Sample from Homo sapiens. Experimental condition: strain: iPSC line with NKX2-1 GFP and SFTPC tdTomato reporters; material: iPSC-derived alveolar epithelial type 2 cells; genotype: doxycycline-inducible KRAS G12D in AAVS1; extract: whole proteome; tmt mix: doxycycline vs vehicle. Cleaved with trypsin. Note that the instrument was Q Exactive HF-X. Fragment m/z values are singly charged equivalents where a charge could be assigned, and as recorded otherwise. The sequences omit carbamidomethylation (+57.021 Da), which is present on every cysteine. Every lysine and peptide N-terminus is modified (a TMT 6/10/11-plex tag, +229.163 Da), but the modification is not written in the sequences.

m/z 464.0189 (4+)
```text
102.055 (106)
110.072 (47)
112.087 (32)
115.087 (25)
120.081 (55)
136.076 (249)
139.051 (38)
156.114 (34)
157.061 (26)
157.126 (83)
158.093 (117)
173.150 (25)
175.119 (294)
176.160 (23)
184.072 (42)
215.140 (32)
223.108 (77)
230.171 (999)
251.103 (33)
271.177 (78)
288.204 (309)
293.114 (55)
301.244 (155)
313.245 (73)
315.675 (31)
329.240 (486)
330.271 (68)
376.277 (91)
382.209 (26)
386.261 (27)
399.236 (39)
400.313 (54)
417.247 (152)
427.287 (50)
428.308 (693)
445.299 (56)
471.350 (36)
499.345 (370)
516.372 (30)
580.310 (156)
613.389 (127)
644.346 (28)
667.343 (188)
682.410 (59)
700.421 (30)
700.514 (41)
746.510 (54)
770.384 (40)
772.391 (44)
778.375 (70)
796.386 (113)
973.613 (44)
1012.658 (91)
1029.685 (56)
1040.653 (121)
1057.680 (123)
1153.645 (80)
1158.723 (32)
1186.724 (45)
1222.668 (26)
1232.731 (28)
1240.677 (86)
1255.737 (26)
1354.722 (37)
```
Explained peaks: 175.119 is y1, 288.204 is y2, 417.247 is y3, 580.310 is y4, 667.343 is y5, 796.386 is y6, 1153.645 is y7, 1240.677 is y8, 1354.722 is y9, 329.240 is b1, 428.308 is b2, 499.345 is b3, 613.389 is b4, 700.421 is b5, 1057.680 is b6, 1186.724 is b7, 158.093 is y1-17, 271.177 is y2-17, 399.236 is y3-18, 778.375 is y6-18, 1222.668 is y8-18, 682.410 is b5-18, 1040.653 is b6-17, 1255.737 is b8-18, 301.244 is a1, 400.313 is a2, 471.350 is a3, 1029.685 is a6, 1158.723 is a7, 223.108 is int. SY-28, 251.103 is int. SY, 293.114 is int. YE, 427.287 is int. SK-18, 445.299 is int. SK, 102.055 is imm(E), 112.087 is imm(R-17), 136.076 is imm(Y), 230.171 is tag ion
Peptide: VVANSKESYELR, 0.99
Mods: only the fixed ones
Calculated mass: 1852.0460 Da
Precursor mass error: +0.3 ppm
Share of listed intensity explained: 84%
Bonds covered: 11 of 11
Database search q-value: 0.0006
From protein: Large ribosomal subunit protein eL22 (RPL22, P35268)
Taxon: Homo sapiens
Measured neutral mass: 1852.046 Da
Order not shown by the fragments: none